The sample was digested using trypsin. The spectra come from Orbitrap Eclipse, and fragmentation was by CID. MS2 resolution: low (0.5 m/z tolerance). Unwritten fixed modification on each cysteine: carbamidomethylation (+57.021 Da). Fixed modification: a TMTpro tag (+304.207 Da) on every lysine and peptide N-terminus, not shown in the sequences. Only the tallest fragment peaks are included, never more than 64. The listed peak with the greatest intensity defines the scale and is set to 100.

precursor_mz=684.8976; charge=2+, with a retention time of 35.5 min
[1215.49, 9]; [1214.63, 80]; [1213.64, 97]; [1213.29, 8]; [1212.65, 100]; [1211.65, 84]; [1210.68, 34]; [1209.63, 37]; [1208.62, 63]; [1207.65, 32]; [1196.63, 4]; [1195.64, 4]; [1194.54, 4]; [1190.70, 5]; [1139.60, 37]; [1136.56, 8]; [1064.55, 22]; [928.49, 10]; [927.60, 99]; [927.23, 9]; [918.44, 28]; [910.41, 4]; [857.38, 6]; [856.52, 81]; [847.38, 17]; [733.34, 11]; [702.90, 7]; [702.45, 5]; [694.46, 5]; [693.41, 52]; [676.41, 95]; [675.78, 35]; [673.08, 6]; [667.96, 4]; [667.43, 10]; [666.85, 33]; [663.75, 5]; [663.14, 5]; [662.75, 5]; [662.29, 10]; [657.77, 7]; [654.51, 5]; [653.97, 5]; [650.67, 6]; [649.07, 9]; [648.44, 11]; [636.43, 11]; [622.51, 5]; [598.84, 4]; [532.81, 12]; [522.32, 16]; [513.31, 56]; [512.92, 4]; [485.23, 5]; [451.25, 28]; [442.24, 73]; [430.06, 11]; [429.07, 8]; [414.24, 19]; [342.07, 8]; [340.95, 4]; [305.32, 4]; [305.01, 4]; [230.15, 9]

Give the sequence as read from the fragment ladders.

Precursor m/z = 684.8976, charge = 2+, neutral mass = 1367.781 Da.

y series, read from the C-terminus, beginning at water plus a proton (19.018):
y1 451.25: +432.23 = K(+304.21)
y2 522.32: +71.07 = A
y3 636.43: +114.11 = N
y4 693.41: +56.98 = G
y5 856.52: +163.11 = Y
y6 927.60: +71.08 = A
Subtract the last y ion from the whole peptide (MH+): 441.19 = H with the terminal +304.21

b series, N-terminal end first, starting from the mass of a proton (1.007):
b1 442.24: +441.23 = H with the terminal +304.21
b2 513.31: +71.07 = A
b4 733.34: +220.03 = a gap that could be G + Y
b5 847.38: +114.04 = N
b6 918.44: +71.06 = A
What remains between the final b ion and the whole peptide (MH+, less water)? 432.34 = K(+304.21)

matched_peptide = HAYGNAK; calculated_mass = 1367.781 Da.

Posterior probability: 99%
Explained peaks: {"414.24": "a1+", "429.07": "y5++", "442.24": "b1+", "451.25": "y1+", "485.23": "a2+", "513.31": "b2+", "522.32": "y2+", "636.43": "y3+", "648.44": "a3+", "675.78": "precursor-H2O++", "693.41": "y4+", "694.46": "y4+ M+1", "733.34": "b4+", "847.38": "b5+", "856.52": "y5+", "857.38": "y5+ M+1", "910.41": "y6-NH3+", "918.44": "b6+", "927.60": "y6+", "928.49": "y6+ M+1"}